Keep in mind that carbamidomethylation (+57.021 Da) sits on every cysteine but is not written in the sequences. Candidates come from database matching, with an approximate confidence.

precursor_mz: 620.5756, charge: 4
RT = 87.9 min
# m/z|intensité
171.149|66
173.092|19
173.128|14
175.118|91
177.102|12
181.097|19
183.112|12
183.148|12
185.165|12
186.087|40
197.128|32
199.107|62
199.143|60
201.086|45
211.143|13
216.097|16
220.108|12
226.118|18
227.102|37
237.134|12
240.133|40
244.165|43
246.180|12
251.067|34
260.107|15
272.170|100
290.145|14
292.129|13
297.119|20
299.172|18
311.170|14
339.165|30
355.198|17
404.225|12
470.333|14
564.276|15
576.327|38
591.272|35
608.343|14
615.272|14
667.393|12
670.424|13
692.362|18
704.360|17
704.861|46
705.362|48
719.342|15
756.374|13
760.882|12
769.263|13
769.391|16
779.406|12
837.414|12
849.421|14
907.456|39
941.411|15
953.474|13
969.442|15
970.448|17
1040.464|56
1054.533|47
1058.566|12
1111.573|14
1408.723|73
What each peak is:
175.118 y1 +R
272.170 y2 +P
564.276 y4 +YE
692.362 y5 +K
779.406 y6 +S
907.456 y7 +Q
1054.533 y8 +F
1408.723 y11 +PEK
704.861 y11²⁺
704.360 b13-NH3²⁺
299.172 int GQL
355.198 int PEK
404.225 int KFQ
705.362 y11²⁺ M+1
Best candidate: VSQGQLVVMQPEKFQSKYEPR isolated at M+1 [0.90]
Modified residues: none
Elemental formula: C110H176N30O33S
Intensity explained: 33%
Bond coverage: 8 of 20
Protein match: Protein disulfide-isomerase A4 (PDIA4, P13667)
Measured neutral mass: 2478.273 Da (M+1 peak)
Order taken from the database: V1-Q10, P11-K13, Y18-E19

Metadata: Origin (species): Homo sapiens. Proteolytic enzyme: trypsin. Fragmentation used: HCD.